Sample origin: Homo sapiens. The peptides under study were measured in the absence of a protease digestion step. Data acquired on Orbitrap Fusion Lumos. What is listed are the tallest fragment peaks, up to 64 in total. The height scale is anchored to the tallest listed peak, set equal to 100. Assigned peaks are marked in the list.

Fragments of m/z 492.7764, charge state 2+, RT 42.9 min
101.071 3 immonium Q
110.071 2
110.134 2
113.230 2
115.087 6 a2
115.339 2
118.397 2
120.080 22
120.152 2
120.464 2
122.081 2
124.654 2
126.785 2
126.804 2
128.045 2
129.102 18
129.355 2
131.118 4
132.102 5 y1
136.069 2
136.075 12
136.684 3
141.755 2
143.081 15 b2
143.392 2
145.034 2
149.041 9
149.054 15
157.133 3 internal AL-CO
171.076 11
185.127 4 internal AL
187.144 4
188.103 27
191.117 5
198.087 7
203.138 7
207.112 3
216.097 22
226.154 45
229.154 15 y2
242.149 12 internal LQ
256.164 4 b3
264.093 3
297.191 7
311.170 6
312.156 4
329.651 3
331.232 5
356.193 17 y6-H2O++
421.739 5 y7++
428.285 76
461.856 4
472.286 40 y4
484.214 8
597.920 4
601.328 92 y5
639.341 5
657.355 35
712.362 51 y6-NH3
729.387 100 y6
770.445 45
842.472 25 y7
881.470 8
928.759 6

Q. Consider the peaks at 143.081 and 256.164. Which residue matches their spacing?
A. The interval measures 113.083 and matches leucine or isoleucine (L/I), residue mass 113.084.

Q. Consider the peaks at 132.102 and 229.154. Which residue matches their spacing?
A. The gap amounts to 97.052; the matching residue is proline (P) at residue mass 97.053.

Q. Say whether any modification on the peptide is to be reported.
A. No modification to report.

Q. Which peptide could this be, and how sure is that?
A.
- AALQESRPL - very strong

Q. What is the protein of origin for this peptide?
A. Exopolyphosphatase PRUNE1 (PRUNE1, Q86TP1), residues 10 to 18.